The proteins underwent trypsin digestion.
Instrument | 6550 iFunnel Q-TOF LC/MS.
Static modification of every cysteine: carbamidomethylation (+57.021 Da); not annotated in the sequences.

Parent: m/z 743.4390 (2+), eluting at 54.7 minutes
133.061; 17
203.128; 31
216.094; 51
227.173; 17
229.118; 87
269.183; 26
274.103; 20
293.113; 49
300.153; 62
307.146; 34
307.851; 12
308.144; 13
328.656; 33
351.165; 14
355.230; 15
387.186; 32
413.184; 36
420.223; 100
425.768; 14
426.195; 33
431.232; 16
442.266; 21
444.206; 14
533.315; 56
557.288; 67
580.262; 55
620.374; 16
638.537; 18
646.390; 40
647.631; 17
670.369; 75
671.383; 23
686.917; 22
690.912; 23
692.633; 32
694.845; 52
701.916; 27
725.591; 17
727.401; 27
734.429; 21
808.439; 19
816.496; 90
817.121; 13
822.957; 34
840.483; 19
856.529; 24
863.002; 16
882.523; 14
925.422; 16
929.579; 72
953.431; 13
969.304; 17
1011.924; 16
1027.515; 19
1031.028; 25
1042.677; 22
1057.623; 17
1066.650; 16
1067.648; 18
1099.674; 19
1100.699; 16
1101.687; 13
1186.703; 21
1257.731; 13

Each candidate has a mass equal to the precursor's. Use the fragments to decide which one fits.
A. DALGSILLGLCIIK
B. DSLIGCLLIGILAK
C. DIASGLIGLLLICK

Candidate C.

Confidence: very strong
What each peak is:
mz,ion
227.173,int LI
229.118,b2
300.153,b3
307.146,y2
387.186,b4
420.223,y3
426.195,b5-H2O
444.206,b5
533.315,y4
557.288,b6
620.374,y12-H2O 2+
646.390,y5
670.369,b7
727.401,b8
734.429,precursor-H2O 2+
816.496,y7
840.483,b9
929.579,y8
1042.677,y9
1066.650,b11
1067.648,b11 13C
1099.674,y10
1186.703,y11
1257.731,y12